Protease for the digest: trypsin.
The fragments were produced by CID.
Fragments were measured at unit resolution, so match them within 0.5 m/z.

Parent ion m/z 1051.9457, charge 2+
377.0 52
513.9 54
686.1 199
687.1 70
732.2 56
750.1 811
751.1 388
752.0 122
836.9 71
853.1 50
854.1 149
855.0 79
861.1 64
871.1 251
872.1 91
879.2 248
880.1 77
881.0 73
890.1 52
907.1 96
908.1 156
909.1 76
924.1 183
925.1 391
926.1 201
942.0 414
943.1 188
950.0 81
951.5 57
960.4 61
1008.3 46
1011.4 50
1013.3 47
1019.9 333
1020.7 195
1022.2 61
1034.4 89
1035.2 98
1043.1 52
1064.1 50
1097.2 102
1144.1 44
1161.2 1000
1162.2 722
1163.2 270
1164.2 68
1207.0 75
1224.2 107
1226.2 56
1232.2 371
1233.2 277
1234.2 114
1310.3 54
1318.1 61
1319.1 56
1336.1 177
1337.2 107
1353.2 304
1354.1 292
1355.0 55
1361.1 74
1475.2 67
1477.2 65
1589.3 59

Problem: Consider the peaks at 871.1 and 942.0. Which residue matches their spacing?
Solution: A difference of 70.9 is observed; it matches alanine (A), residue mass 71.0.

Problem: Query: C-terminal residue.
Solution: Lysine, K.

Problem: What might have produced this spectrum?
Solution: SPAEENNEAPNAEPM(+15.99)ETEK (99%)

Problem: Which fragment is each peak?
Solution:
- 377.0: y3 +TEK
- 750.1: y6 +PM(+15.99)E
- 879.2: y7 +E
- 950.0: y8 +A
- 1064.1: y9 +N
- 1161.2: y10 +P
- 1232.2: y11 +A
- 1475.2: y13 +NE
- 1589.3: y14 +N
- 1008.3: y18^2+
- 513.9: b5
- 871.1: b8 +NNE
- 942.0: b9 +A
- 1224.2: b12 +PNA
- 1353.2: b13 +E
- 861.1: y7-H2O
- 1144.1: y10-NH3
- 853.1: b8-H2O
- 854.1: b8-NH3
- 925.1: b9-NH3
- 1022.2: b10-NH3
- 1336.1: b13-NH3
- 924.1: b9-H2O or y16^2+
- 751.1: y6 13C
- 855.0: b8-NH3 13C
- 872.1: b8 13C
- 880.1: y7 13C
- 926.1: b9-NH3 13C
- 943.1: b9 13C
- 1162.2: y10 13C
- 1233.2: y11 13C
- 1337.2: b13-NH3 13C
- 1354.1: b13 13C

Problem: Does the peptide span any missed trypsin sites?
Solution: No, none.